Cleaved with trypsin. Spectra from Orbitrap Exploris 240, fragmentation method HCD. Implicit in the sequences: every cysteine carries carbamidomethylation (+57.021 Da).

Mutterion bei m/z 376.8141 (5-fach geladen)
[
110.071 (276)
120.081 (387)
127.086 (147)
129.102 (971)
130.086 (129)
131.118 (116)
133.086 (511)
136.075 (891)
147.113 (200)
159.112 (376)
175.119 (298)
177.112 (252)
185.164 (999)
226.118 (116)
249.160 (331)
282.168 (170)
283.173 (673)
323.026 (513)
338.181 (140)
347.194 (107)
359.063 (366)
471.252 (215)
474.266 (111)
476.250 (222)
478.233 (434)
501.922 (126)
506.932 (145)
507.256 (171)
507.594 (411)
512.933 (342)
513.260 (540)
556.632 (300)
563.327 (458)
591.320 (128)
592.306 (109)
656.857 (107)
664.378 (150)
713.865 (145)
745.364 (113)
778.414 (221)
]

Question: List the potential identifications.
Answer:
1) LVIQDKNKYNTPKYR	0.99

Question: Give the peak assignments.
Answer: 136.075 (Y immonium) | 175.119 (y1) | 185.164 (a2) | 282.168 (y4 2+) | 338.181 (y2) | 471.252 (y7 2+) | 476.250 (y11 3+) | 507.256 (internal KYNT) | 556.632 (y13 3+) | 563.327 (y4) | 592.306 (y9 2+) | 664.378 (y5) | 713.865 (y11 2+) | 778.414 (y6)

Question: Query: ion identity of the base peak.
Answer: Identity of m/z 185.164: a2 - the first 2 residues (LV), charge 1+, minus CO.